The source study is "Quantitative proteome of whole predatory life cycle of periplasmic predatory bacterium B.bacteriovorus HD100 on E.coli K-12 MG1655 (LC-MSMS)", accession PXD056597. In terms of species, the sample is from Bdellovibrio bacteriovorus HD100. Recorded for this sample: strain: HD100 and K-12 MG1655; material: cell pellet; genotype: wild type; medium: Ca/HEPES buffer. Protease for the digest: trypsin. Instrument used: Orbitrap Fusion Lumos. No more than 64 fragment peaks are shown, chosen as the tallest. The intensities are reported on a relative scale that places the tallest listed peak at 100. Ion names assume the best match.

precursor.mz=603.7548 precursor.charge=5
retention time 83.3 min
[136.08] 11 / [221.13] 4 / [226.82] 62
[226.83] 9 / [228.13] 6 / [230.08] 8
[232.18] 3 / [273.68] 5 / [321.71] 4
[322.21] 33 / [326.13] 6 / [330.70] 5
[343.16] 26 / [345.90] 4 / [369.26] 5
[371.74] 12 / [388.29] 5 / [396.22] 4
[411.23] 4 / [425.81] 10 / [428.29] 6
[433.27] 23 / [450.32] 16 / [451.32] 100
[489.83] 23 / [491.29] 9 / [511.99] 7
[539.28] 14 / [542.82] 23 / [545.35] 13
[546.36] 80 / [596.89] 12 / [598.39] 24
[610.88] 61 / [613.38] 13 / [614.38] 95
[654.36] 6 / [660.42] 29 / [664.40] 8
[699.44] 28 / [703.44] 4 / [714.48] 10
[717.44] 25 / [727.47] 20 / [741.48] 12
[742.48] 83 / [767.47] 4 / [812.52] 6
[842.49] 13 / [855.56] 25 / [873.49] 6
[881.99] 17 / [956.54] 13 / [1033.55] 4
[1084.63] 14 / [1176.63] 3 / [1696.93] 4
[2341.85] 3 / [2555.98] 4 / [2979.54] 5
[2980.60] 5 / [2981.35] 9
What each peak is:
- 451.32: y1
- 598.39: y2
- 699.44: y3
- 812.52: y4
- 369.26: b1 2+
- 425.81: b2 2+
- 489.83: b3 2+
- 610.88: b6 2+
- 660.42: b7 2+
- 717.44: b8 2+
- 881.99: b11 2+
- 433.27: y5-H2O 2+
- 873.49: b11-NH3 2+
Best candidate: [TMTpro]-K[TMTpro]LQGGQVNVDDLAANALTFK[TMTpro]
Conf.: 0.99
Formula: C116[13C]21H227N29[15N]6O39
Theoretical neutral mass: 3013.7382 Da
Precursor error: -0.2 ppm
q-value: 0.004
Source protein: Alanine--tRNA ligase (alaS, P61698)
Observed mass: 3013.738 Da
Looks chimeric with: [TMTpro]-QLPVLNDLYK[TMTpro] (3+, m/z 604.37): b2 546.36, y2 614.38, y3 727.47, b4 742.48, y4 842.49, b5 855.56, y5 956.54, b7 1084.63